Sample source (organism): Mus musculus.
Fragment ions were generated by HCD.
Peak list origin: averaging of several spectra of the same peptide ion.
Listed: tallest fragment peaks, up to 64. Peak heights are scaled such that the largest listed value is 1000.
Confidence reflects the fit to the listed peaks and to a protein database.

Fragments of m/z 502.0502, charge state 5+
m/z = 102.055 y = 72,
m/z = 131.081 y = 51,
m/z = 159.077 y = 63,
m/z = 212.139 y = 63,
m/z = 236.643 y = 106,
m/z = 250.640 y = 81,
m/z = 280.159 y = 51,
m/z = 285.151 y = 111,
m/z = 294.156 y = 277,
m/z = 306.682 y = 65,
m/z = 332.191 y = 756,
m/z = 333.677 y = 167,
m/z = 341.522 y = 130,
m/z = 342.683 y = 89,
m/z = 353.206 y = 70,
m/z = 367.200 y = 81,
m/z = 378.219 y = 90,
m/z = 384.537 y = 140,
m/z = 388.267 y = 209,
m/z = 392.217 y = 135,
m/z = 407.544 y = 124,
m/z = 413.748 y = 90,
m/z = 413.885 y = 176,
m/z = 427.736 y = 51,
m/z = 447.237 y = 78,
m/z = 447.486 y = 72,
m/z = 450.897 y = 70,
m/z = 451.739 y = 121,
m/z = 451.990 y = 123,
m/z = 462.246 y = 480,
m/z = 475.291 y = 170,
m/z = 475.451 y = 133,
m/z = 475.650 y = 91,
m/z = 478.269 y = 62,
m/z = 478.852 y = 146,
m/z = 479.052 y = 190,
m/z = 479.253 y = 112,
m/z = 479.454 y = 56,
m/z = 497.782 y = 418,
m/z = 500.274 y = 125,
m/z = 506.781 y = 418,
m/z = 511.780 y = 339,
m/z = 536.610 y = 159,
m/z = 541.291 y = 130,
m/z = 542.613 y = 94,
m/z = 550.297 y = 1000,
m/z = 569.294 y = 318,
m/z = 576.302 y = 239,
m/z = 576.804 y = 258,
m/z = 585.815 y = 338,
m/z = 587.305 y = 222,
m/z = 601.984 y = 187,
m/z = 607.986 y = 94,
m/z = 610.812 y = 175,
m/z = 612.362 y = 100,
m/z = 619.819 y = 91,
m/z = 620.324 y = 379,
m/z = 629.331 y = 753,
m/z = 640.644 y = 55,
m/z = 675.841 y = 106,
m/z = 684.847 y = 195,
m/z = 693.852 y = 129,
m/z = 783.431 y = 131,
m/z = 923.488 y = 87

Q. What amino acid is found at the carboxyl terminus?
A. Lysine, written K.

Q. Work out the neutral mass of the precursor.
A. First m/z − 1.00728, then × 5: 2505.215 Da.

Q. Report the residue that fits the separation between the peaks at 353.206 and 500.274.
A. The spacing comes out at 147.068. That corresponds to phenylalanine (F), residue mass 147.068.

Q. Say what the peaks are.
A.
388.27,y_2 +PK[iTRAQ4plex]
612.36,y_4 +HS
306.68,y_4^2
413.75,y_6^2 +TL
478.27,y_7^2 +E
506.78,y_8^2 +G
550.30,y_9^2 +S
367.20,y_9^3
585.82,y_10^2 +A
629.33,y_11^2 +S
693.85,y_12^2 +E
640.64,y_17^3
353.21,b_2 +[iTRAQ4plex]-HA
500.27,b_3 +F
250.64,b_3^2
587.31,b_4 +S
294.16,b_4^2
342.68,b_5^2 +P
783.43,b_6 +V
392.22,b_6^2
427.74,b_7^2 +A
541.29,y_9-H2O^2
576.80,y_10-H2O^2
620.32,y_11-H2O^2
684.85,y_12-H2O^2
569.29,b_4-H2O
285.15,b_4-H2O^2
333.68,b_5-H2O^2
923.49,b_8-H3PO4
462.25,b_8-H3PO4^2
511.78,b_9-H3PO4^2
576.30,b_10-H3PO4^2
619.82,b_11-H3PO4^2
131.08,internal-SA-CO
159.08,internal-SA
102.06,imm(E)

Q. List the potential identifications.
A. {"[iTRAQ4plex]-HAFSPVAS[Phospho]VESASGETLHSPK[iTRAQ4plex]": "almost certain"}

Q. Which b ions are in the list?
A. b2, b3, b4, b5, b6 and b7.

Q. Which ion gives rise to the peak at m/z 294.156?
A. m/z: 294.156 | Ion: b_4^2 | Description: the first 4 residues (HAFS), charge 2+

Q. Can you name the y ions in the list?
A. y2, y4, y6, y7, y8, y9, y10, y11, y12 and y17.

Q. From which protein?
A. Alpha-2-HS-glycoprotein (Ahsg, P29699), residues 302 to 322.